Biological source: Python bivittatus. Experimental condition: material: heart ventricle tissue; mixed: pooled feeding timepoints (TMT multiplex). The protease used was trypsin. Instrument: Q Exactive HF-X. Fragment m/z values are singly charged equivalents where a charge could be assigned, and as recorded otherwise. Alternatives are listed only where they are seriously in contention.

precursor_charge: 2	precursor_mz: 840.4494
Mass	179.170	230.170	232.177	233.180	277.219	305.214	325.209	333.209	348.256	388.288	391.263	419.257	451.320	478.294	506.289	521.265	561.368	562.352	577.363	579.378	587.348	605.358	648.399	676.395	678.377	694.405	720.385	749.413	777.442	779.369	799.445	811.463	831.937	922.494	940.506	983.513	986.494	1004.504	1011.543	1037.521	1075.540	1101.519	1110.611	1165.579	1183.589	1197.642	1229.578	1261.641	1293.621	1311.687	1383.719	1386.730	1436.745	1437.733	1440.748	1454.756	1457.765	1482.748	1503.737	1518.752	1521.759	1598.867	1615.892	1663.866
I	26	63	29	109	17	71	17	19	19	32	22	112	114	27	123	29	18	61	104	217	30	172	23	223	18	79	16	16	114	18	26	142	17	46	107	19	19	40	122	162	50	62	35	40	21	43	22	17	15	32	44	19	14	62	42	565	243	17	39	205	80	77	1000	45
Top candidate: (+304.21)-NSVAYM(+15.99)DQK(+304.21) 0.99
Bond coverage: 7 of 8 | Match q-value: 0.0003 | Protein: Collagen alpha-1(I) chain (COL1A1, A0A9F2KUT7)
Labelled peaks: 676.395 (b4), 579.378 (y2), 605.358 (b3), 1037.521 (b7-CH4SO), 506.289 (b2), 1011.543 (y6-CH4SO), 451.320 (y1), 777.442 (y4-CH4SO), 419.257 (b1), 940.506 (y5-CH4SO), 577.363 (a3), 694.405 (y3), 305.214 (tag ion), 1101.519 (b7), 562.352 (y2-NH3), 1075.540 (y6), 922.494 (b6-CH4SO), 1197.642 (y8-CH4SO), 1165.579 (b8-CH4SO), 1004.504 (y5), 1110.611 (y7-CH4SO), 587.348 (b3-H2O), 478.294 (a2), 648.399 (a4), 1229.578 (b8), 391.263 (a1), 986.494 (b6), 561.368 (y2-H2O), 831.937 (precursor-NH3²⁺), 1261.641 (y8)